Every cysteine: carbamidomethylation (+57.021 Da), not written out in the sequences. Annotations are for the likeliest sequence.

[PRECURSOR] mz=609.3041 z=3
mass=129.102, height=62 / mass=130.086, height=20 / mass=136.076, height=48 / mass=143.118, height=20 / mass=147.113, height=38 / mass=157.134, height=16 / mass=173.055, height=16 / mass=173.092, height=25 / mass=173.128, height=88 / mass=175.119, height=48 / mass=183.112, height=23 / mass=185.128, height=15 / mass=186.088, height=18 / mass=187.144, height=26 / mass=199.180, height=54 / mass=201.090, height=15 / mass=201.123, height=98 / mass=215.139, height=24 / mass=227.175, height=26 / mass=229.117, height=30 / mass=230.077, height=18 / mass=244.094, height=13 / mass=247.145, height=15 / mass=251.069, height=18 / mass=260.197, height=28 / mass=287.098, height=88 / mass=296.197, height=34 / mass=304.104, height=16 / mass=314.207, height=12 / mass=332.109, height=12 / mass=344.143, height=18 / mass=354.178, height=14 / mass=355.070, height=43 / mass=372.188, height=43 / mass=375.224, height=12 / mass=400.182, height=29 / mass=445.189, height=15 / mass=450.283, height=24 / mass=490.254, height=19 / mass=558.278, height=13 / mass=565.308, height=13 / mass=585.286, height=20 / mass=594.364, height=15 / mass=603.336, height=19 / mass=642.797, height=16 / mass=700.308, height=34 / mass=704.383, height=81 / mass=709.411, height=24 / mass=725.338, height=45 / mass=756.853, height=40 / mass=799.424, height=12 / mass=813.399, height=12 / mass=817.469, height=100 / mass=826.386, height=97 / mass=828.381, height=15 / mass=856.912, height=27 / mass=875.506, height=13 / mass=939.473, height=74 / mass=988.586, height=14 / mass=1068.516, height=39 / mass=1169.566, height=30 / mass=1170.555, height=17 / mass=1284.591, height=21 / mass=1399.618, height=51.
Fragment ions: 175.119 [y1+], 450.283 [y3+], 565.308 [y4+], 725.338 [y5+], 826.386 [y6+], 939.473 [y7+], 1068.516 [y8+], 1169.566 [y9+], 585.286 [y9++], 1284.591 [y10+], 642.797 [y10++], 1399.618 [y11+], 700.308 [y11++], 756.853 [y12++], 813.399 [y13++], 856.912 [y14++], 201.123 [b2+], 314.207 [b3+], 183.112 [b2-H2O+], 296.197 [b3-H2O+], 173.128 [a2+], 187.144 [int(LT-CO)], 199.180 [int(LL-CO)], 215.139 [int(LT)], 227.175 [int(LL)], 229.117 [int(LD)], 332.109 [int(DDT)], 344.143 [int(LDD)]
Match: ISLLDDTELTCDFKR (confidence 0.99)
Modifications: only the fixed ones
Monoisotopic mass: 1824.8928 Da
Error: -1.3 ppm
Cleavages seen: 13 of 14
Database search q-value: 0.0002
Order not shown by the fragments: F13-K14

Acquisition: Sample species: Pocillopora acuta. Sample conditions: material: whole larvae (pool of 10); time: stage 4 settler. The protein sample was treated with trypsin for digestion. Data were collected with HCD fragmentation on Q Exactive HF.